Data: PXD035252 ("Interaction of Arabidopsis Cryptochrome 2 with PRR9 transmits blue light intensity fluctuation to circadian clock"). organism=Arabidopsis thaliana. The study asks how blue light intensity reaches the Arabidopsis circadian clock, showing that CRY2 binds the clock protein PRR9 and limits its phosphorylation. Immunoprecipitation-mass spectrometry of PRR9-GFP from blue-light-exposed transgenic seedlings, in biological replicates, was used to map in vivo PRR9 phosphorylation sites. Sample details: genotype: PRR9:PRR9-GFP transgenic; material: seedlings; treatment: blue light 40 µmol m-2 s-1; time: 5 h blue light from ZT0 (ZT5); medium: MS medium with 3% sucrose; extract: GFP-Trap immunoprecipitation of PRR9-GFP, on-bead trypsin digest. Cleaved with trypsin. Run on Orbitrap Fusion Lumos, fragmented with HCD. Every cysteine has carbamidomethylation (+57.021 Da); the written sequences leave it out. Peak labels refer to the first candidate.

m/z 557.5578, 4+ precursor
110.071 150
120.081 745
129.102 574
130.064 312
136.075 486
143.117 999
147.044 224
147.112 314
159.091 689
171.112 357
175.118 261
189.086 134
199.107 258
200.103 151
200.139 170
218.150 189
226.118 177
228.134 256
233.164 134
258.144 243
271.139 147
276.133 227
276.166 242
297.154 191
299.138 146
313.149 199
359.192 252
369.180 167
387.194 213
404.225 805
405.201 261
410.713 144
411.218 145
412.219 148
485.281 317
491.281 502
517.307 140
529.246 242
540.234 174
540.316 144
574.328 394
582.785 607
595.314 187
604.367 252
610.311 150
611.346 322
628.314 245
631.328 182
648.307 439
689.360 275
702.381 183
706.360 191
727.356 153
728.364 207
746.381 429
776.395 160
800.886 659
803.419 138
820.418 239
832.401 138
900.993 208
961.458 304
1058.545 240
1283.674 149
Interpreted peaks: 143.117 = a2 | 120.081 = Imm-F | 129.102 = y1-H2O | 171.112 = b2 | 147.112 = y1 | 359.192 = y3 | 258.144 = b3 | 1058.545 = y11 | 297.154 = b4-H2O | 702.381 = y7 | 803.419 = y8
Proposed sequence: GLSGIFQLKPQPGTTASGKPDK (prob. 0.90)
PTMs: none; Formula: C99H163N27O31; Precursor error: +0.6 ppm; Explained intensity: 23%; Bond coverage: 7 of 21; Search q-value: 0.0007; Order not fixed by the main ion series: G1-L2, G4-Q11, P12-T14, A16-K19, P20-D21